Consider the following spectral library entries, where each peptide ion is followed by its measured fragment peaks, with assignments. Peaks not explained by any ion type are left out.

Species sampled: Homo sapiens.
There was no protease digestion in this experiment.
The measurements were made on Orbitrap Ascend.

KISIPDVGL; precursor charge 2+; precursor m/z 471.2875
132.1020 | 56 y1
189.1236 | 69 y2
414.3080 | 29 a4
442.3026 | 38 b4
500.2716 | 78 y5
654.3832 | 100 b6
725.4576 | 23 a7
753.4520 | 58 b7
810.4712 | 42 b8
Probability: 99%